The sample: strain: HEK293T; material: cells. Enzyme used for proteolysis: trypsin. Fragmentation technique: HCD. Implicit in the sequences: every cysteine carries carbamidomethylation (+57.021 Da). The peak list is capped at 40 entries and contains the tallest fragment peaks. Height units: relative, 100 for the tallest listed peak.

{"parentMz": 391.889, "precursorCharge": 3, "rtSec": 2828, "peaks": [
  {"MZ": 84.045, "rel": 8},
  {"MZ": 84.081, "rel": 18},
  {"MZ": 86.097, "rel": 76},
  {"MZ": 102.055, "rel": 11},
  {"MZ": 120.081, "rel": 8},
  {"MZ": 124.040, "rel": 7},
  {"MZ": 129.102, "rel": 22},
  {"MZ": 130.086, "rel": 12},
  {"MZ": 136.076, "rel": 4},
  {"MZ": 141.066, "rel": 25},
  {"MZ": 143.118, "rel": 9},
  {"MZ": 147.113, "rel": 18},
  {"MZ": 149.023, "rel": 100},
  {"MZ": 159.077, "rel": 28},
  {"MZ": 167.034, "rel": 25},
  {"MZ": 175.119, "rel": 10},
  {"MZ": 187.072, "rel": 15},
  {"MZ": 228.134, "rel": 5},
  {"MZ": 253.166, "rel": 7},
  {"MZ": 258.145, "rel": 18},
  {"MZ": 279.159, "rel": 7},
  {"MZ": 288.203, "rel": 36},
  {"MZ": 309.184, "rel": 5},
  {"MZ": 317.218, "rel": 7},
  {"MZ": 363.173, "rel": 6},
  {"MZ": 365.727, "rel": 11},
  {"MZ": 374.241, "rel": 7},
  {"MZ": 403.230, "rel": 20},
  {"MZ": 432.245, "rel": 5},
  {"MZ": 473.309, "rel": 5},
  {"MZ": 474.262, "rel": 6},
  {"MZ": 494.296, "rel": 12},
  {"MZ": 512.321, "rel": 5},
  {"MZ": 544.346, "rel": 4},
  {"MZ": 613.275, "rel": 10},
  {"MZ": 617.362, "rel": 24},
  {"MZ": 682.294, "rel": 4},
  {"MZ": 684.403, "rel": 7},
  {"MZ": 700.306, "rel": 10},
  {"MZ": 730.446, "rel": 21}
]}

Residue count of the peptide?
12 amino acid residues.

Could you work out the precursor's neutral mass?
With 1.00728 as the proton mass, (m/z − 1.00728) × 3 = 1172.645 Da.

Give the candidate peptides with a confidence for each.
GESGILGKDGLK (99%)

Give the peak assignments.
147.113 is y1, 317.218 is y3, 432.245 is y4, 617.362 is y6, 309.184 is y6^2, 730.446 is y7, 365.727 is y7^2, 494.296 is y10^2, 187.072 is b2, 129.102 is y1-18, 130.086 is y1-17, 159.077 is a2, 258.145 is int. SGI, 84.045 is immonium E-18, 84.081 is immonium K-17, 86.097 is immonium L/I, 102.055 is immonium E

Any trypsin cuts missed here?
1 skipped, after K8.